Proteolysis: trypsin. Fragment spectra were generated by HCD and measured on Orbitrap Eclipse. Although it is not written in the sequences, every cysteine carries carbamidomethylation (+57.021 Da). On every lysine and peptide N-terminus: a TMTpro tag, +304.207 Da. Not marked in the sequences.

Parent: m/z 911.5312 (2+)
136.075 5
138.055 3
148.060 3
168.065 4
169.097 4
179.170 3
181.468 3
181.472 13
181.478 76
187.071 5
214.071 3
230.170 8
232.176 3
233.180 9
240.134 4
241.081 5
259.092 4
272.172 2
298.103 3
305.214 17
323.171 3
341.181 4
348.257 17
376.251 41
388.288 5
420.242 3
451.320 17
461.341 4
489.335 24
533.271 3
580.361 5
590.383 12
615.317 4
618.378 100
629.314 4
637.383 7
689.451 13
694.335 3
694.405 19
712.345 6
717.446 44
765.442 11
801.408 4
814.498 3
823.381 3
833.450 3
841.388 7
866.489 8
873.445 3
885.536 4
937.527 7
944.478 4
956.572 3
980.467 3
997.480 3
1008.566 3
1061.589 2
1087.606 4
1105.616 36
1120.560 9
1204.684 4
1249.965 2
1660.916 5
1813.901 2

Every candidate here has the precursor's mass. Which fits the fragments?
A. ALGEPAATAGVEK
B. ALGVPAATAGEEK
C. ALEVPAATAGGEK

The answer is C.

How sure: 99%
Fragment annotation:
451.32 y1 +K
580.36 y2 +E
637.38 y3 +G
694.41 y4 +G
765.44 y5 +A
866.49 y6 +T
937.53 y7 +A
1008.57 y8 +A
1105.62 y9 +P
1204.68 y10 +V
376.25 b1 +A
489.34 b2 +L
618.38 b3 +E
717.45 b4 +V
814.50 b5 +P
885.54 b6 +A
956.57 b7 +A
1087.61 y9-H2O
348.26 a1
461.34 a2
590.38 a3
689.45 a4
169.10 PA internal
187.07 GE internal
240.13 PAA internal
341.18 PAAT internal
305.21 whole tag